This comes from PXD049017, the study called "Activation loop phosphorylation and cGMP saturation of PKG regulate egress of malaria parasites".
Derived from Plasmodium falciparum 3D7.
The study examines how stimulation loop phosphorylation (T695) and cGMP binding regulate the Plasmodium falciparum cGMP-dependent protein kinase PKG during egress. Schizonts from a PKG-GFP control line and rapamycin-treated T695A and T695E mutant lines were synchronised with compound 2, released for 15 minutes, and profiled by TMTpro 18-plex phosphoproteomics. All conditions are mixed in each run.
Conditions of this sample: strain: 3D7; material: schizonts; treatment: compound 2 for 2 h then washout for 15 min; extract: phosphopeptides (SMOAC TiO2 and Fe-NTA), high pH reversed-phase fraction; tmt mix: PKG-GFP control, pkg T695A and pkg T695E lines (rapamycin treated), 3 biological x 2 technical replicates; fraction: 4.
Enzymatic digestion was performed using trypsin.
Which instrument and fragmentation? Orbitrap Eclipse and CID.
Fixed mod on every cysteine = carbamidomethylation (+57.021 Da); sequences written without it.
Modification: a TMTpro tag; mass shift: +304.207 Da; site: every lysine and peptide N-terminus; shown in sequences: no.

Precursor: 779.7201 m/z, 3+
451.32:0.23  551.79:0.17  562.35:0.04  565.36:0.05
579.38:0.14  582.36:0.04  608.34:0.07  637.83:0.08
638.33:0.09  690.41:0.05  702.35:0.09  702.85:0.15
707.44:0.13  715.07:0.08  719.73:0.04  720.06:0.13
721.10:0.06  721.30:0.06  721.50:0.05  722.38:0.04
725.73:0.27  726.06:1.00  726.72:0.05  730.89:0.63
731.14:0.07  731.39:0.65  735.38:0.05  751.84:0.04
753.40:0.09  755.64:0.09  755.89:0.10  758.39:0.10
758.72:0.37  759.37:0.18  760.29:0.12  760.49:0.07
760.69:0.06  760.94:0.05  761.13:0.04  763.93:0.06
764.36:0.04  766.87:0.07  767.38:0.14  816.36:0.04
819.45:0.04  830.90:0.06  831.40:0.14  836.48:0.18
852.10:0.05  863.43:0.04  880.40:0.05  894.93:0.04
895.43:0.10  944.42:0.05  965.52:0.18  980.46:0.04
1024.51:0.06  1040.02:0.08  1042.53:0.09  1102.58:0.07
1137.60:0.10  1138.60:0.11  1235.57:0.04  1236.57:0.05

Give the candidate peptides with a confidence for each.
  NM[Oxidation]ES[Phospho]FIIHEEQQK (secure)

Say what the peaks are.
ion	m/z
y(1)+	451.32
y(5)+	965.52
y(4)+	836.48
y(6)++	551.79
y(2)+	579.38
y(3)+	707.44
b(7)-H3PO4+ isotope	1138.60
b(7)-H3PO4+	1137.60
p-CH4SO+++	758.39
b(8)-H3PO4++ isotope	638.33
b(9)-H3PO4++	702.35
b(8)-H3PO4++	637.83
b(10)-H3PO4++	766.87
y(6)+	1102.58
y(7)++	608.34
b(11)-H3PO4++	830.90
b(6)-H3PO4+	1024.51
y(3)-NH3+	690.41
b(7)+ isotope	1236.57
y(4)-NH3+	819.45
b(12)-H3PO4++	894.93
y(2)-NH3+	562.35
b(7)+	1235.57
b(4)-H3PO4+	764.36

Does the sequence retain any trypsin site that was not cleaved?
It has none.

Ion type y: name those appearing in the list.
y1, y2, y3, y4, y5, y6 and y7.

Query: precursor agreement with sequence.
The mass error is +0.7 ppm, as the calculated m/z is 779.7196.

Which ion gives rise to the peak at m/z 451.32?
The annotation at m/z 451.32 is y(1)+, which stands for the last residue (K), charge 1+.